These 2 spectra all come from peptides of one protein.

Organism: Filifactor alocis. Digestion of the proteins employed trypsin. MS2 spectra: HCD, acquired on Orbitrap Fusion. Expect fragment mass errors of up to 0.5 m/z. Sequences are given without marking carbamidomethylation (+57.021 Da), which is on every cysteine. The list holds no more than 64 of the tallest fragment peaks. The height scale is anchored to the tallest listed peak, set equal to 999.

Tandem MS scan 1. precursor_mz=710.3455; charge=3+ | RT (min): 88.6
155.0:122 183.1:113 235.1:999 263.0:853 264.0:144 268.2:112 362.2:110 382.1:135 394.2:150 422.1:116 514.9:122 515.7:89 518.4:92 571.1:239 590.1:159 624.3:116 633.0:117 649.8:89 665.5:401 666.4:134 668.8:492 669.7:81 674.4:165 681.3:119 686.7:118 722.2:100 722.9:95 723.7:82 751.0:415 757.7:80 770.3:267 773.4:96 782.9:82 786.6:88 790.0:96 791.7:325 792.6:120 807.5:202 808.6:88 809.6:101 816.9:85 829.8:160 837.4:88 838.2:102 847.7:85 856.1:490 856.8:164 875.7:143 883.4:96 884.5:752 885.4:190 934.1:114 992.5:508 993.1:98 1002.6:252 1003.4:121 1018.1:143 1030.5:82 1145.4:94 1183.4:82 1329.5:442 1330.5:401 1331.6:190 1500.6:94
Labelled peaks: 235.1 is a(2), 263.0 is b(2), 362.2 is b(3), 571.1 is y(15)^3+, 590.1 is y(16)^3+, 633.0 is y(5), 665.5 is y(11)^2+, 722.2 is y(12)^2+, 751.0 is y(13)^2+, 770.3 is y(6), 807.5 is y(14)^2+, 856.1 is y(15)^2+, 883.4 is y(7), 884.5 is y(16)^2+, 934.1 is y(17)^2+, 992.5 is b(18)^2+, 1030.5 is y(8), 1145.4 is y(9), 1329.5 is y(11), 1330.5 is y(11) isotope, 1500.6 is y(13)
Hits: {"DFVGPLGNPSDFIHEDIEK": "99%"}

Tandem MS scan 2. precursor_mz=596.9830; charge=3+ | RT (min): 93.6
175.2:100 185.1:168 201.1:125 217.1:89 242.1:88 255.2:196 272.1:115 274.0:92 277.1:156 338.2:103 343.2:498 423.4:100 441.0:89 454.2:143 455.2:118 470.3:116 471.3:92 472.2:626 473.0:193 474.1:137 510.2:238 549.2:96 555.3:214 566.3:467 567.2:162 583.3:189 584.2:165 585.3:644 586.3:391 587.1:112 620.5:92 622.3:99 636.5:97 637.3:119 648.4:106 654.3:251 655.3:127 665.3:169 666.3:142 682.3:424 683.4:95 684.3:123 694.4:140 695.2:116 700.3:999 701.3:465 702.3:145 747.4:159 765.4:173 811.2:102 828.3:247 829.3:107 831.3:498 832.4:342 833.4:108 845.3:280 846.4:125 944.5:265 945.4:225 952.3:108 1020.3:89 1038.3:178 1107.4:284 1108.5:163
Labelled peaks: 175.2 is y(1), 242.1 is b(2), 272.1 is y(2), 343.2 is y(3), 423.4 is b(7)^2+, 454.2 is y(4)-18, 470.3 is b(4), 472.2 is y(4), 473.0 is y(4) isotope, 555.3 is a(5), 566.3 is b(5)-17, 567.2 is b(5)-17 isotope, 583.3 is b(5), 585.3 is y(5), 654.3 is a(6), 665.3 is b(6)-17, 682.3 is b(6), 683.4 is b(6) isotope, 700.3 is y(6), 701.3 is y(6) isotope, 831.3 is y(7), 832.4 is y(7) isotope, 845.3 is b(7), 846.4 is b(7) isotope, 944.5 is y(8)
Hits: {"QLNNLVYLMDIEAPR": "99%"}

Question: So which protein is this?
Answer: Ferredoxin--NADP+ reductase, subunit alpha (HMPREF0389_00043, D6GR39).

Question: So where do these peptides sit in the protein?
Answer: QLNNLVYLMDIEAPR (10-24), DFVGPLGNPSDFIHEDIEK (85-103).

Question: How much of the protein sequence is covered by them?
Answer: They cover 34 of 298 residues (11%).